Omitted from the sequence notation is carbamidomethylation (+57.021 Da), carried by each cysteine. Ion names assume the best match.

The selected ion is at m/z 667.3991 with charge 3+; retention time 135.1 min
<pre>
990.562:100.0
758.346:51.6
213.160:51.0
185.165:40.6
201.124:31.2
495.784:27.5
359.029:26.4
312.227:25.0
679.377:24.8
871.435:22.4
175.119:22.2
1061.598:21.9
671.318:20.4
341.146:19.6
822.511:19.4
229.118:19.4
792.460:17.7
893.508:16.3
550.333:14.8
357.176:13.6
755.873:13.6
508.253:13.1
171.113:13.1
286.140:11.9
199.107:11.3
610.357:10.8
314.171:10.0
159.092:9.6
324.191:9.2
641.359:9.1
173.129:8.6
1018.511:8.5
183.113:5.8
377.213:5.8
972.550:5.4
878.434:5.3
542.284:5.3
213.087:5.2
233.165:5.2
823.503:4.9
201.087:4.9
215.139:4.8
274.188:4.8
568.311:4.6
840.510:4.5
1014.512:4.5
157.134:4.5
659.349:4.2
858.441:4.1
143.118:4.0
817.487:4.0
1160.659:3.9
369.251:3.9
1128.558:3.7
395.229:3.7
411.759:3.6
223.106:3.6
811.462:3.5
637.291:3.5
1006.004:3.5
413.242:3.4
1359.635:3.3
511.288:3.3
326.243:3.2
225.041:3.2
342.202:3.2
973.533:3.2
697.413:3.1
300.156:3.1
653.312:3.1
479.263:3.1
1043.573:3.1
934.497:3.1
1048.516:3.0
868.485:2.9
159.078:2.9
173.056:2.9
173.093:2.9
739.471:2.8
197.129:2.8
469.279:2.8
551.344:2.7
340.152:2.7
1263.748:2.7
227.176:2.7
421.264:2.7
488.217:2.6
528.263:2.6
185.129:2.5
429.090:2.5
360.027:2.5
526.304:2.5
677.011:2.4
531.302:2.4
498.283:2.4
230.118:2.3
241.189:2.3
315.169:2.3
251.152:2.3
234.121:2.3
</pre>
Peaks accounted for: 143.118: internal LG-CO; 171.113: internal LG; 173.129: internal TV-CO; 175.119: y1; 183.113: internal TV-H2O; 185.165: a2; 197.129: internal LT-H2O; 199.107: internal PT; 201.124: internal TV; 213.160: b2; 215.139: internal LT; 274.188: y2; 312.227: b3; 315.169: internal LGSG; 326.243: internal LVL; 495.784: y8^2+; 531.302: y9^2+; 550.333: y4; 679.377: y5; 739.471: b8; 792.460: y6; 822.511: b9-H2O; 840.510: b9; 893.508: y7; 972.550: y8-H2O; 973.533: y8-NH3; 990.562: y8; 1061.598: y9; 1160.659: y10
Candidate peptides: {"VLVLGSGLTVAPTIEYLVR": 0.99}
Modified residues: none | Calculated mass: 1999.1718 Da | Explained intensity: 52% | Protein's organism: Nematostella vectensis | Order not shown by the fragments: V1-L2, L4-L8, Y16-L17

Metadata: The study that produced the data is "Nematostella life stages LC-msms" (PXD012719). Source species: Nematostella vectensis. The enzyme used for digestion was trypsin. Setup: Q Exactive, HCD.